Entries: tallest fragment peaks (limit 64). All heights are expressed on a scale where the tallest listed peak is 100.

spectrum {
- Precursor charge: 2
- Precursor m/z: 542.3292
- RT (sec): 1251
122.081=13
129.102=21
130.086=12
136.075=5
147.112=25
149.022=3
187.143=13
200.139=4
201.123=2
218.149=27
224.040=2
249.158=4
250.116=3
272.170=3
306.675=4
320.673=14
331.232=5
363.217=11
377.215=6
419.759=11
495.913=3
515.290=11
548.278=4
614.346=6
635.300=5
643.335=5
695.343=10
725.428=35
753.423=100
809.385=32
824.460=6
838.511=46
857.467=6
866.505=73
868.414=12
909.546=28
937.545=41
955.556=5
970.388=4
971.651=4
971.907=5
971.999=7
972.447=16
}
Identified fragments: {"147.11": "y1+", "218.15": "y2+", "331.23": "y3+", "320.67": "b6++", "753.42": "b7+", "377.22": "b7++", "866.51": "b8+", "937.55": "b9+", "129.10": "y1-H2O+", "130.09": "y1-NH3+", "200.14": "y2-H2O+", "201.12": "y2-NH3+", "725.43": "a7+", "838.51": "a8+", "909.55": "a9+"}
Matches:
1. GLRESPLLAK: 90%
Mods: none | Formula: C48H86N14O14 | Monoisotopic mass: 1082.6448 Da | Precursor error: -0.9 ppm | Cleavages seen: 4 of 9 | Observed mass: 1082.644 Da | Stretches of unproven order: G1-P6

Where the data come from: The origin of the sample is Spironucleus salmonicida. Sample conditions: extract: native anti-HA co-immunoprecipitation eluate. The sample was digested using trypsin. The data come from Orbitrap Fusion Lumos.